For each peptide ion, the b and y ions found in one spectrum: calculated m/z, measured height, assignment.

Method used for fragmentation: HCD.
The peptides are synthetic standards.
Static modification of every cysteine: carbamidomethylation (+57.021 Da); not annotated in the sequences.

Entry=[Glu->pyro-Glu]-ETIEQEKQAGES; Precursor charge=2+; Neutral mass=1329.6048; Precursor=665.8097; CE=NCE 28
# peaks
106.050=0.570 (y1)
213.087=0.060 (b2)
235.092=0.310 (y2)
292.114=0.300 (y3)
326.171=0.710 (b3)
363.151=0.270 (y4)
420.709=0.140 (b7^2)
438.707=0.080 (y8^2)
455.214=0.970 (b4)
484.738=0.340 (b8^2)
491.210=0.170 (y5)
503.228=0.100 (y9^2)
520.256=0.430 (b9^2)
548.767=0.160 (b10^2)
559.770=0.050 (y10^2)
583.272=0.460 (b5)
613.288=0.020 (b11^2)
619.305=1.000 (y6)
712.315=0.890 (b6)
748.347=0.850 (y7)
840.410=0.240 (b7)
876.406=0.520 (y8)
968.468=0.810 (b8)
1005.448=0.310 (y9)
1039.505=0.860 (b9)
1096.527=0.540 (b10)
1225.570=0.120 (b11)
END

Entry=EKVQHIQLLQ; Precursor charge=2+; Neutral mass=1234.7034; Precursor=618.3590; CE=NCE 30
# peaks
147.076=1.000 (y1)
258.145=0.020 (b2)
260.160=0.490 (y2)
357.213=0.040 (b3)
432.240=0.040 (b7^2)
488.782=0.080 (b8^2)
501.303=0.020 (y4)
545.324=0.050 (b9^2)
622.331=0.050 (b5)
735.415=0.050 (b6)
863.473=0.060 (b7)
976.557=0.080 (b8)
978.573=0.020 (y8)
1089.641=0.040 (b9)
END

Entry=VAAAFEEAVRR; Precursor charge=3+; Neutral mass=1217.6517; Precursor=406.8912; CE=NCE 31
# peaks
171.113=0.190 (b2)
175.119=0.200 (y1)
242.150=0.030 (b3)
251.166=0.030 (y4^2)
315.688=0.080 (y5^2)
380.209=0.040 (y6^2)
430.288=0.010 (y3)
453.743=0.200 (y7^2)
489.262=0.310 (y8^2)
501.326=0.030 (y4)
524.780=1.000 (y9^2)
560.299=0.860 (y10^2)
630.368=0.030 (y5)
759.411=0.030 (y6)
906.479=0.010 (y7)
END

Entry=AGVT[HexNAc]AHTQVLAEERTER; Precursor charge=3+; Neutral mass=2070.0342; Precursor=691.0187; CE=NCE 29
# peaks
129.066=0.010 (b2)
175.119=0.160 (y1)
228.134=0.070 (b3)
345.680=0.080 (y5^2)
561.310=0.040 (y4)
615.826=0.070 (y10^2)
666.349=0.260 (y11^2)
690.353=0.070 (y5)
691.352=1.000 (b12^2)
734.879=0.400 (y12^2)
770.397=0.280 (y13^2)
922.461=0.030 (y14^2)
END